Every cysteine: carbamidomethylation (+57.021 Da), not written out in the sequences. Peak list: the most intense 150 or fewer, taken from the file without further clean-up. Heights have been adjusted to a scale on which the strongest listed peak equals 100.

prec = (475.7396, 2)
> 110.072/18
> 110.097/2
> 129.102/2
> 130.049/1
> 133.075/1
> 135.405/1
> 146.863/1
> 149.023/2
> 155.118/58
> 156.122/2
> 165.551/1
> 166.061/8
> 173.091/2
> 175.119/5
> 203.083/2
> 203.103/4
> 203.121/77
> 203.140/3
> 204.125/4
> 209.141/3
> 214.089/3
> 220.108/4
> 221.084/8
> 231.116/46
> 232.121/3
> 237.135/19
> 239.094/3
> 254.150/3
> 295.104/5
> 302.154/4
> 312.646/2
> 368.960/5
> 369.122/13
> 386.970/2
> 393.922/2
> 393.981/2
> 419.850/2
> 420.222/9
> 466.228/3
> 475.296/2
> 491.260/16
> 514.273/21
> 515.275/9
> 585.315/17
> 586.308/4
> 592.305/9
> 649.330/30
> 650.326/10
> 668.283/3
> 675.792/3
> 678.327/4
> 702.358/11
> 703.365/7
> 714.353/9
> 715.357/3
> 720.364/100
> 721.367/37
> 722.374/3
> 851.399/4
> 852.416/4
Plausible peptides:
- VMAGTASTGR: 0.99
Chemical formula: C37H67N13O14S; Calculated monoisotopic mass: 949.4651 Da; Explained intensity: 57%; Cleavages seen: 7 of 9; Protein's organism: Homo sapiens; Order not fixed by the main ion series: S7-G9
Peak annotations: 720.364 y8, 203.121 a2, 231.116 b2, 721.367 y8 iso1, 649.330 y7, 491.260 y5, 702.358 y8-H2O, 592.305 y6, 420.222 y4, 703.365 y8-H2O iso1, 175.119 y1, 302.154 b3, 851.399 y9, 204.125 a2 iso1, 232.121 b2 iso1, 722.374 y8 iso2, 173.091 int(TA), 203.083 int(MA)

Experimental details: This sample is of Homo sapiens origin. The peptide ions were fragmented by HCD.